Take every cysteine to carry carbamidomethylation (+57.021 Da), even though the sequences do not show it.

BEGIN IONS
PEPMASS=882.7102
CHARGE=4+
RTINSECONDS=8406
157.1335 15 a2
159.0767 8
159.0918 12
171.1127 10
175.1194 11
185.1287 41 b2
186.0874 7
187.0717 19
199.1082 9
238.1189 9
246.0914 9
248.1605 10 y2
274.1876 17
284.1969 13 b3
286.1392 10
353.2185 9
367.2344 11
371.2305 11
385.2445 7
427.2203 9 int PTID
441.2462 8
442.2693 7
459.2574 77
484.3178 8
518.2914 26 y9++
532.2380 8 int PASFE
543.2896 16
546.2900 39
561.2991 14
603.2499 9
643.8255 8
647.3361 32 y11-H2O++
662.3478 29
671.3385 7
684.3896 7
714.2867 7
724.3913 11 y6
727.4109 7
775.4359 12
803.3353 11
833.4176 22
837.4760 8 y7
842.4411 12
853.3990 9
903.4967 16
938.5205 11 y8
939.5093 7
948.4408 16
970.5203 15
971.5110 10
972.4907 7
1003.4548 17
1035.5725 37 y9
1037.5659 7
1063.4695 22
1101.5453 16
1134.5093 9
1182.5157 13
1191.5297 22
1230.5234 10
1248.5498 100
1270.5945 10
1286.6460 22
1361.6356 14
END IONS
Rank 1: LAVGYTLDELDNDITKVTPASFEPTIDYVVTK (60%)
Observed mass: 3526.812 Da
Apparently also in the isolation window: IAVSLAEGTQMNAIGGADDWTSPGGTK [z=3] - 371.2305: b4, 459.2574: y5, 546.2900: y6, 684.3896: b7, 833.4176: y8, 948.4408: y9, 970.5203: b10, 1063.4695: y10, 1134.5093: y11, 1191.5297: y12, 1248.5498: y13, 1286.6460: b13, 1361.6356: y14

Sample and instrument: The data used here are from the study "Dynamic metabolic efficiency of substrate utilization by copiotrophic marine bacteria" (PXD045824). Species listed for the study: Alteromonas macleodii and Ruegeria pomeroyi DSS-3. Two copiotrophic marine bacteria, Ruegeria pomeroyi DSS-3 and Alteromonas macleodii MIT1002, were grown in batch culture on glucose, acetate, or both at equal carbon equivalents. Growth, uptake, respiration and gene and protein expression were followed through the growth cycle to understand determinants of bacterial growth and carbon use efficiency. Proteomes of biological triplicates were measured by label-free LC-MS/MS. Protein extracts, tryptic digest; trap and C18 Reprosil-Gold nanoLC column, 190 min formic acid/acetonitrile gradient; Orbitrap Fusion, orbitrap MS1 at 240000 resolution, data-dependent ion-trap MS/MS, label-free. The sample: strain: DSS-3; material: cells; medium: glucose + acetate. Protease for the digest: trypsin. The instrument in this experiment was Orbitrap Fusion.